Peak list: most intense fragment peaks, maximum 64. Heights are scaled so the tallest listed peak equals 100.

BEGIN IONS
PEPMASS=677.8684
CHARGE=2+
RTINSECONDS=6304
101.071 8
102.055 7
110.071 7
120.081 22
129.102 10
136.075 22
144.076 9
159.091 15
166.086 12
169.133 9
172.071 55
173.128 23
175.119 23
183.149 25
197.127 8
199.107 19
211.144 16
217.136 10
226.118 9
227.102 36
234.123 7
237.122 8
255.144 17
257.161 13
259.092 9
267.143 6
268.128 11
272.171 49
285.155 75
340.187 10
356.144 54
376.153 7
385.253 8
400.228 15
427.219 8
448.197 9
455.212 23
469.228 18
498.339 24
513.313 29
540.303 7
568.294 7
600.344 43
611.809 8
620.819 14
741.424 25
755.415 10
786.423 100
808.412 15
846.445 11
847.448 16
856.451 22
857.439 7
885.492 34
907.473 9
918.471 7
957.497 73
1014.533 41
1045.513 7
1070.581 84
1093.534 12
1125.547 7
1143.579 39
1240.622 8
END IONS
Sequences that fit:
  NGIITDQDLLPR, high
Molecular formula: C58H99N17O20
Monoisotopic mass: 1353.7252 Da
Bond coverage: 9 of 11
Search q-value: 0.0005
Source protein: Myotubularin-related protein 10 (Mtmr10, Q7TPM9)
Measured neutral mass: 1353.722 Da
Residues whose order the peaks leave open: N1-G2, Q7-D8
Identified fragments: 1070.581 y9, 285.155 b3, 957.497 y8, 172.071 b2, 272.171 y2, 741.424 y6, 498.339 y4, 175.119 y1, 856.451 y7, 255.144 y2-NH3, 257.161 a3, 268.128 b3-NH3, 144.076 a2, 385.253 y3, 101.071 Q immonium, 267.143 b3-H2O
Likely co-fragmented peptide: LPEEVWSIQPR, 2+, precursor 677.36. Ions: 211.144 b2, 340.187 b3, 400.228 y3, 469.228 b4, 513.313 y4, 568.294 b5, 600.344 y5, 786.423 y6, 885.492 y7, 1014.533 y8, 1143.579 y9, 1240.622 y10

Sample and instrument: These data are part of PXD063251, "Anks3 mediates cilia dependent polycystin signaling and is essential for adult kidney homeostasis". Species of origin: Mus musculus. Conditions of this sample: strain: Pkd1 flox/flox; Pax8rtTA; TetOCre; material: primary kidney cell culture; extract: anti-Anks3 immunoprecipitate, 75 kDa gel band. Peptides were produced with trypsin as the protease. The peptides were measured on Q Exactive Plus.